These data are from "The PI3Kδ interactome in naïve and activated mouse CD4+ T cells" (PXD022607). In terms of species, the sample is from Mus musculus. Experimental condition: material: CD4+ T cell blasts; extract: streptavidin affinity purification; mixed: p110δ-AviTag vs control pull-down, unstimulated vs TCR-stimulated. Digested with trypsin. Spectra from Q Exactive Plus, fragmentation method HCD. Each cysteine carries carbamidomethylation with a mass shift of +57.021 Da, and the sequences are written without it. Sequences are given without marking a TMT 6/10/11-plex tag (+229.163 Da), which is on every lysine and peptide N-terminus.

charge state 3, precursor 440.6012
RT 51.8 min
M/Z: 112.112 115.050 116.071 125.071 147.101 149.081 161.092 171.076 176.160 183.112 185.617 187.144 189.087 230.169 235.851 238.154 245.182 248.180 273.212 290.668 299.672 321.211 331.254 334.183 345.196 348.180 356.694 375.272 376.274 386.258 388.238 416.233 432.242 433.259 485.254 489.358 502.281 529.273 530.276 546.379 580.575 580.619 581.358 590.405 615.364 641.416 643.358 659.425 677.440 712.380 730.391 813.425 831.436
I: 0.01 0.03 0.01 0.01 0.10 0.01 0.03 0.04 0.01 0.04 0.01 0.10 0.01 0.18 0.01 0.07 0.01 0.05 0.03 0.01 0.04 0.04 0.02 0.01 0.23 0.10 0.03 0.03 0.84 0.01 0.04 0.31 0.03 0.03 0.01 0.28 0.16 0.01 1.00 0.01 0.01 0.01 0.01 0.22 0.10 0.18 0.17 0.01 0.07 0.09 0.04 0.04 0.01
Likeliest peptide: N(deam)ANLSTIK
ID confidence: near certain
Chemical formula: C52[13C]8H104N12[15N]2O18
Calculated mass: 1318.7862 Da
Precursor error: -3.4 ppm
Measured neutral mass: 1318.782 Da
Order taken from the database: none
Fragment assignments:
161.092: int. ST-CO
171.076: int. ST-H2O
189.087: int. ST
230.169: intact tag
245.182: y(2)++
345.196: b(1)+
376.274: y(1)+
388.238: a(2)+
416.233: b(2)+
489.358: y(2)+
502.281: a(3)+
530.276: b(3)+
590.405: y(3)+
615.364: a(4)+
643.358: b(4)+
659.425: y(4)-H2O+
677.440: y(4)+
712.380: b(5)-H2O+
730.391: b(5)+
813.425: b(6)-H2O+
831.436: b(6)+